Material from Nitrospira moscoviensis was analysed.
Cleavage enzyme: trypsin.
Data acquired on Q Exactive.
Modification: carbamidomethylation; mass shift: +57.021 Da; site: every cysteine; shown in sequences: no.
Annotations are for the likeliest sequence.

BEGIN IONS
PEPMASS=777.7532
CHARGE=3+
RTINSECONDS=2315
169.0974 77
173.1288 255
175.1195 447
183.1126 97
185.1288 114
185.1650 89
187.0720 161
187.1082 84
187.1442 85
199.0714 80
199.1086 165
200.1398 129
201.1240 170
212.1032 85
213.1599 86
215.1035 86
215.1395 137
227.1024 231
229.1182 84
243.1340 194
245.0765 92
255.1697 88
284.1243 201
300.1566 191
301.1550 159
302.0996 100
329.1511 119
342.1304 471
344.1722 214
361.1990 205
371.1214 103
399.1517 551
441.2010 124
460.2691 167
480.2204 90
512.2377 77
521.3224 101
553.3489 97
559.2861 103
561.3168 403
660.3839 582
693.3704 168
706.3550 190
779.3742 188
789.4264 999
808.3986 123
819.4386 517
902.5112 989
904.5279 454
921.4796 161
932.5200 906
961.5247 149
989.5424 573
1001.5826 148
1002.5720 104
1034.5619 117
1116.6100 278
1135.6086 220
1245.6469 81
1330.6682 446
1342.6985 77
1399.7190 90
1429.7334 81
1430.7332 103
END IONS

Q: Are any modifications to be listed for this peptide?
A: None to report.

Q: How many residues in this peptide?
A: Number of residues: 20.

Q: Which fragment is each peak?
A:
173.1288,a2+
175.1195,y1+
183.1126,b2-H2O+
185.1650,int. VI-CO
187.1082,int. DV-CO
199.1086,int. PE-CO
201.1240,b2+
213.1599,int. VI
215.1035,int. DV
215.1395,int. IE-CO
227.1024,int. PE
229.1182,int. EV
243.1340,int. IE
245.0765,int. ED
284.1243,int. GPE
342.1304,int. PED
344.1722,y2-NH3+
361.1990,y2+
399.1517,int. GPED
441.2010,int. PEDV
460.2691,y3+
559.2861,b5+
561.3168,y4+
660.3839,y5+
706.3550,b6+
789.4264,y6+
819.4386,b7+
902.5112,y7+
904.5279,a8+
932.5200,b8+
989.5424,b9+
1001.5826,y8+
1116.6100,y9+
1245.6469,y10+
1330.6682,b12+
1342.6985,y11+
1399.7190,y12+
1429.7334,b13+
1430.7332,b13+ iso1

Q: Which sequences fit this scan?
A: SISRDFLLGPEDVIEVTVWR
Confidence: almost certain

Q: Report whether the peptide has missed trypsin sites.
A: 1 missed, following R4.